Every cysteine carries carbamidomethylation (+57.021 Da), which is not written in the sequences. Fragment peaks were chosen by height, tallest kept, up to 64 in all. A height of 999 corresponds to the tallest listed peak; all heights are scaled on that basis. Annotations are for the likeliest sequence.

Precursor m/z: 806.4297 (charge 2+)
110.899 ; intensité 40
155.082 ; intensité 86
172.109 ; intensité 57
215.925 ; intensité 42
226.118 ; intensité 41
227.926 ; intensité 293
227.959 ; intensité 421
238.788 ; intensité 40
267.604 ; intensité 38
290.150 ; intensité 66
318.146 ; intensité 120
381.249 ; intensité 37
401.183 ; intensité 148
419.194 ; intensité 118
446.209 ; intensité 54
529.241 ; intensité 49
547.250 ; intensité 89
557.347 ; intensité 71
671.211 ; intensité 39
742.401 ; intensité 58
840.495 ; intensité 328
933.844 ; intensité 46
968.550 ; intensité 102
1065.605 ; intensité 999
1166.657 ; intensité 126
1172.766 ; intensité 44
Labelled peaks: 557.347: y5; 840.495: y8; 968.550: y10; 1065.605: y11; 1166.657: y12; 742.401: y15(2+); 226.118: b3; 446.209: b5; 547.250: b6; 529.241: b6-18; 155.082: int PG; 318.146: int PGY; 419.194: int PGYT
Leading candidate: GAPGYTPGAPSVPTLAR
Probability correct: 0.90
Could also be: -
Calculated mass: 1610.8417 Da
Explained intensity: 63%
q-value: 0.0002
Residues the ladder does not order: G1-A2, G4-Y5, G8-A9, P10-V12, P13-R17

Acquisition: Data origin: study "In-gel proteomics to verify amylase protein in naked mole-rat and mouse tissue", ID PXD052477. Species listed for the study: Mus musculus and Heterocephalus glaber. Conditions of this sample: extract: in-gel tryptic digest. Digested with trypsin. Fragmentation was carried out by HCD, with Orbitrap Exploris 480 as the instrument.